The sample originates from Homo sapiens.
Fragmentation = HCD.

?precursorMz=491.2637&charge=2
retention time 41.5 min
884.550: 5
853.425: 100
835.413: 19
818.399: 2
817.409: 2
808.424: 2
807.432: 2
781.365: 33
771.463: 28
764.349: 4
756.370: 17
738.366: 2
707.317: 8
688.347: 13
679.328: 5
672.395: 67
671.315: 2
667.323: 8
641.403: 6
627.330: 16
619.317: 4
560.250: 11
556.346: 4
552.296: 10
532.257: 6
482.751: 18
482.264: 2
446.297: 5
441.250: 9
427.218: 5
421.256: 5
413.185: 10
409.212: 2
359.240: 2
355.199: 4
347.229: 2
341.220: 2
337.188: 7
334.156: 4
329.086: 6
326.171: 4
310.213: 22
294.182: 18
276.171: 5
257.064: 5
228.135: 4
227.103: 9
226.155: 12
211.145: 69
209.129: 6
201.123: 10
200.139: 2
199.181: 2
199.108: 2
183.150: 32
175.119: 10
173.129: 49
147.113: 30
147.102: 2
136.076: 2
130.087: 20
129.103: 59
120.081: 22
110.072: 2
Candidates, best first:
- KPEWFFK (confidence 99%)
Mods: none
Molecular formula: C51H68N10O10
Mass error: +0.9 ppm
Explained intensity: 49%
Order not fixed by the main ion series: none
Matched peaks:
884.550: 5 [n/a]
853.425: 100 [y_6]
835.413: 19 [b_6]
818.399: 2 [n/a]
817.409: 2 [b_6-18]
808.424: 2 [n/a]
807.432: 2 [n/a]
781.365: 33 [n/a]
771.463: 28 [n/a]
764.349: 4 [n/a]
756.370: 17 [y_5]
738.366: 2 [y_5-18]
707.317: 8 [int(PEWFF)]
688.347: 13 [b_5]
679.328: 5 [n/a]
672.395: 67 [n/a]
671.315: 2 [b_5-17]
667.323: 8 [n/a]
641.403: 6 [n/a]
627.330: 16 [y_4]
619.317: 4 [n/a]
560.250: 11 [int(PEWF)]
556.346: 4 [n/a]
552.296: 10 [n/a]
532.257: 6 [n/a]
482.751: 18 [p-17^2]
482.264: 2 [p-18^2]
446.297: 5 [n/a]
441.250: 9 [y_3]
427.218: 5 [y_6^2]
421.256: 5 [n/a]
413.185: 10 [int(PEW)]
409.212: 2 [n/a]
359.240: 2 [n/a]
355.199: 4 [b_3]
347.229: 2 [n/a]
341.220: 2 [n/a]
337.188: 7 [b_3-18]
334.156: 4 [n/a]
329.086: 6 [n/a]
326.171: 4 [n/a]
310.213: 22 [n/a]
294.182: 18 [y_2]
276.171: 5 [y_2-18]
257.064: 5 [n/a]
228.135: 4 [n/a]
227.103: 9 [n/a]
226.155: 12 [b_2]
211.145: 69 [n/a]
209.129: 6 [b_2-17]
201.123: 10 [n/a]
200.139: 2 [n/a]
199.181: 2 [n/a]
199.108: 2 [n/a]
183.150: 32 [n/a]
175.119: 10 [n/a]
173.129: 49 [n/a]
147.113: 30 [y_1]
147.102: 2 [n/a]
136.076: 2 [n/a]
130.087: 20 [y_1-17]
129.103: 59 [y_1-18]
120.081: 22 [imm(F)]
110.072: 2 [n/a]